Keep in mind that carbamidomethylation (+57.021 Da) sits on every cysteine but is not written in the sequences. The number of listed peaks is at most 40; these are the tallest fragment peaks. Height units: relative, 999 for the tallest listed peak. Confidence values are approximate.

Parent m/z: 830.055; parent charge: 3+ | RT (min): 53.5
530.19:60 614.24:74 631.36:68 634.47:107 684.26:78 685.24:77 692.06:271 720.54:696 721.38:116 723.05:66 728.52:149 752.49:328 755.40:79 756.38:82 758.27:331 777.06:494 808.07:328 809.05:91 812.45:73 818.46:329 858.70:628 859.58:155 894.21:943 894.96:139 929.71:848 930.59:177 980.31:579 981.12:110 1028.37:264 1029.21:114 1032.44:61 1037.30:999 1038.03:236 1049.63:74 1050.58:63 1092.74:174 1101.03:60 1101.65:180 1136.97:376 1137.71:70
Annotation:
530.19	b5
631.36	b6
634.47	y12²⁺
684.26	b7-H2O
692.06	y13²⁺ or y20³⁺
720.54	y14²⁺
755.40	b8-H2O
756.38	b8-NH3
758.27	y22³⁺
777.06	y15²⁺
858.70	y16²⁺
894.21	y17²⁺
929.71	y18²⁺
980.31	y19²⁺
1032.44	b10-NH3
1037.30	y20²⁺
1101.03	y21²⁺
1136.97	y22²⁺
Leading candidate: TDAQNTAAYIGN[+0.9840]GDRAETYTGGLK
Reliability: 40%

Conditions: The biological material was derived from Escherichia coli. The sample: method: C18 nanoLC, Orbitrap Fusion Lumos, positive mode, DDA CID. Proteolytic enzyme: trypsin. Ion dissociation was performed by CID. MS2 resolution: low (0.5 m/z tolerance).